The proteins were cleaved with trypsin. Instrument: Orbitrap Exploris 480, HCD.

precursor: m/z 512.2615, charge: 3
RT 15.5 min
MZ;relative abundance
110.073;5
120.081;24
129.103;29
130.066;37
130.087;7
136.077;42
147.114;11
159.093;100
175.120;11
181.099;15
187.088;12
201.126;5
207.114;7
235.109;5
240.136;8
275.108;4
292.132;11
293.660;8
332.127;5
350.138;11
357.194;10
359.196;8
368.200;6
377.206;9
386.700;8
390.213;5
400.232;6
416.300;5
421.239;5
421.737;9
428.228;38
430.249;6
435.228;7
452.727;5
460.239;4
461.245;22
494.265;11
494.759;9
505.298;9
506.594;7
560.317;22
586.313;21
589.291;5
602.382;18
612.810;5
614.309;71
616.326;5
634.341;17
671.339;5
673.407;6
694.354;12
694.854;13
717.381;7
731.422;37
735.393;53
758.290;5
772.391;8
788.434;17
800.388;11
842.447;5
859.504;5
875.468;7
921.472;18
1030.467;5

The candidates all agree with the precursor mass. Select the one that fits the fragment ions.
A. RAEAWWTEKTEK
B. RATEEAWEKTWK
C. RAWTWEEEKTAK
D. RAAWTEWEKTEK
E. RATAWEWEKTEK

RAEAWWTEKTEK (A).

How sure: 99%
Labelled peaks: 159.093 Imm-W, 614.309 b_5, 735.393 y_6, 428.228 b_4, 129.103 y_1-H2O, 461.245 y_7 2+, 586.313 a_5, 921.472 y_7, 634.341 y_5, 800.388 b_6, 147.114 y_1, 357.194 b_3, 505.298 y_4, 377.206 y_3, 359.196 y_3-H2O, 772.391 a_6, 130.087 y_1-NH3, 717.381 y_6-H2O, 400.232 a_4, 368.200 y_6 2+, 452.727 y_7-NH3 2+
Apparently also in the isolation window: FSDIVASQR, charge 2, m/z 511.77; its peaks: 175.120 y_1, 235.109 b_2, 350.138 b_3, 390.213 y_3, 560.317 y_5, 673.407 y_6, 788.434 y_7, 875.468 y_8